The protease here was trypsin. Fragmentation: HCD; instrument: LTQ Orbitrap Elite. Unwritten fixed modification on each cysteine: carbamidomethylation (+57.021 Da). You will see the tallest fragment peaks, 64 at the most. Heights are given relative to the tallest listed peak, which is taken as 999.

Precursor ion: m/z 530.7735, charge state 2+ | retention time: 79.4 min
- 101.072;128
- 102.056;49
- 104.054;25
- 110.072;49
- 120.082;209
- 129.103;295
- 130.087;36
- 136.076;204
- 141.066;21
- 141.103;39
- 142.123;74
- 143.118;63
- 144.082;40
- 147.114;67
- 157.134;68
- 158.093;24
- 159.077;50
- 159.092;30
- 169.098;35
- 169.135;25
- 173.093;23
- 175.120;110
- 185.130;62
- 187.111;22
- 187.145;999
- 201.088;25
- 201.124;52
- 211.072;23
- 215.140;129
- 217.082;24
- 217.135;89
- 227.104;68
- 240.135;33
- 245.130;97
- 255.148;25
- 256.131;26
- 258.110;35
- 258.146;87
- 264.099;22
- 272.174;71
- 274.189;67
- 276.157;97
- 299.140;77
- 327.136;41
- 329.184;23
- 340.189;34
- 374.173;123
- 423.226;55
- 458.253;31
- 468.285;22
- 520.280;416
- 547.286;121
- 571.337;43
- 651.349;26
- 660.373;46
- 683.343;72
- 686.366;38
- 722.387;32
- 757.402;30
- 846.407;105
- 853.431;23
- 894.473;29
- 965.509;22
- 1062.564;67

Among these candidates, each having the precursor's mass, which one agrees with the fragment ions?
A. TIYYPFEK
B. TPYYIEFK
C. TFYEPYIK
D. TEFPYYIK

The answer is A. b and y ions matched in the spectrum: 7 for A, 2 for B, 1 for C and 1 for D.

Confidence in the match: firm
Fragment assignments: y1+ = 147.11 | y2+ = 276.16 | y3+ = 423.23 | y4+ = 520.28 | y5+ = 683.34 | y6+ = 846.41 | b2+ = 215.14 | y1-H2O+ = 129.10 | y1-NH3+ = 130.09 | y2-H2O+ = 258.15 | a2+ = 187.15 | internal-PF-CO = 217.14 | internal-PF = 245.13 | internal-YY-CO = 299.14 | internal-YY = 327.14 | internal-PFE = 374.17 | immonium E = 102.06 | immonium F = 120.08 | immonium Y = 136.08